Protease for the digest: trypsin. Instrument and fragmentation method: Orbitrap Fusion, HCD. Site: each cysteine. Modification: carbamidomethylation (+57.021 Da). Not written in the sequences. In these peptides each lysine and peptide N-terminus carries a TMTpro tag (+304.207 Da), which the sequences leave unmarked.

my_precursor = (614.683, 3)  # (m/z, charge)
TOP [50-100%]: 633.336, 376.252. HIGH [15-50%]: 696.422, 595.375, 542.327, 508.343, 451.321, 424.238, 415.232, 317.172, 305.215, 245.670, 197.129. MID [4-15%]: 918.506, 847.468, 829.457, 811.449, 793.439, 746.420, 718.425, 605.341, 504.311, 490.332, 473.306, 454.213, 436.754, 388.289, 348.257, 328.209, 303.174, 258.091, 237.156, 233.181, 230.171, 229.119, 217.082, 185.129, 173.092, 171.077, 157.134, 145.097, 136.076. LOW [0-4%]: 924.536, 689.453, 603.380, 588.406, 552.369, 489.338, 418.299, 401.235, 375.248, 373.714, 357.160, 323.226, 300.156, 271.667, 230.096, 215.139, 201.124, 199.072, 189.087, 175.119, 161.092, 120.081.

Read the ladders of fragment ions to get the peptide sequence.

The precursor sits at m/z 614.683 with charge 3+, so the neutral mass is 1841.027 Da.

y series, C-terminal residue first, counted from water plus a proton (19.018):
y1 451.321: +432.303 = K(+304.21)
y2 508.343: +57.022 = G
y3 595.375: +87.032 = S
y4 696.422: +101.047 = T
y5 811.449: +115.027 = D
y6 924.536: +113.087 = L/I
MH+ - last y ion: 917.50 = an unresolved gap

Reading the b ions from the N-terminus, with a proton (1.007) as the start:
b1 376.252: +375.245 = A with the terminal +304.21
b2 473.306: +97.054 = P
b3 633.336: +160.030 = C(+57.02)
b4 746.420: +113.084 = L/I
b5 847.468: +101.048 = T
b6 918.506: +71.038 = A

Match: APCLTALDTSGK, calculated mass 1841.021 Da. These steps cannot tell L from I.

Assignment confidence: near certain, 99%
Fragment matches: 145.097 = internal TA-CO, 157.134 = internal AL-CO, 161.092 = internal TS-CO, 171.077 = internal TS-H2O, 173.092 = internal TA, 185.129 = internal AL, 189.087 = internal TS, 197.129 = internal LT-H2O, 199.072 = internal DT-H2O, 201.124 = internal LD-CO, 215.139 = internal LT, 217.082 = internal DT, 229.119 = internal LD, 230.096 = internal PC-CO, 258.091 = internal PC, 300.156 = internal ALD, 305.215 = cleaved tag, 348.257 = a1, 376.252 = b1, 451.321 = y1, 473.306 = b2, 490.332 = y2-H2O, 508.343 = y2, 595.375 = y3, 605.341 = a3, 633.336 = b3, 696.422 = y4, 718.425 = a4, 746.420 = b4, 793.439 = y5-H2O, 811.449 = y5, 829.457 = b5-H2O, 847.468 = b5, 918.506 = b6, 924.536 = y6